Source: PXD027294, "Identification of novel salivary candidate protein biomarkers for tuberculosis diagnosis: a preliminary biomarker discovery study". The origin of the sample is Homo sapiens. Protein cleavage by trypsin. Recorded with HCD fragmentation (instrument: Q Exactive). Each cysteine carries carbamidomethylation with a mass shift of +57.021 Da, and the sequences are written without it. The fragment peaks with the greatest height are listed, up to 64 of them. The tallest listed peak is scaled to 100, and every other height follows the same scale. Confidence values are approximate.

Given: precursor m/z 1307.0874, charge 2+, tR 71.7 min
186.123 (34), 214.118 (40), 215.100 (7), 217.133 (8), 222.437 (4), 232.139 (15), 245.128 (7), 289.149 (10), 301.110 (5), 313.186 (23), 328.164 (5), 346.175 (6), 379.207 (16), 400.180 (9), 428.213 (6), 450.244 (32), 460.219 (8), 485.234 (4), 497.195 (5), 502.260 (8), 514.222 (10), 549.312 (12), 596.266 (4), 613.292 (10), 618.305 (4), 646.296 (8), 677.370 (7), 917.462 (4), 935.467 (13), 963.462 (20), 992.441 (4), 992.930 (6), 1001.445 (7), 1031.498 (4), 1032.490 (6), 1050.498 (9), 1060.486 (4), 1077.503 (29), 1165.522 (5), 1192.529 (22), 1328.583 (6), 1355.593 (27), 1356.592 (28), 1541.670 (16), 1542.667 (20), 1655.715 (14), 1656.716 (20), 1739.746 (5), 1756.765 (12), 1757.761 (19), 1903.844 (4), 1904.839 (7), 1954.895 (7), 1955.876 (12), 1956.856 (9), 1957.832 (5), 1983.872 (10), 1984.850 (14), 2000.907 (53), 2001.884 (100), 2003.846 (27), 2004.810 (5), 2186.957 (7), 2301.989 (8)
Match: NVVDGQPFTNWYDNGS(+27.99)NQVAFGR (probable, 85%)
Modified residues: formylation on S16 | Calculated mass: 2612.1680 Da | Intensity explained: 59% | Backbone bonds with an ion: 18 of 22 | Observed mass: 2612.160 Da
Ion assignments:
232.139 → y2
379.207 → y3
450.244 → y4
549.312 → y5
677.370 → y6
963.462 → y9
1077.503 → y10
1192.529 → y11
1355.593 → y12
1541.670 → y13
1655.715 → y14
1756.765 → y15
1903.844 → y16
214.118 → b2
313.186 → b3
428.213 → b4
485.234 → b5
613.292 → b6
1060.486 → y10-NH3
1739.746 → y15-NH3
596.266 → b6-NH3
186.123 → a2
215.100 → internal-VD
217.133 → internal-PF-CO
245.128 → internal-PF
301.110 → internal-DGQ
328.164 → internal-PFT-H2O
346.175 → internal-PFT
400.180 → internal-VDGQ
460.219 → internal-PFTN
646.296 → internal-PFTNW
1356.592 → y12 M+1
1542.667 → y13 M+1
1656.716 → y14 M+1
1757.761 → y15 M+1
1904.839 → y16 M+1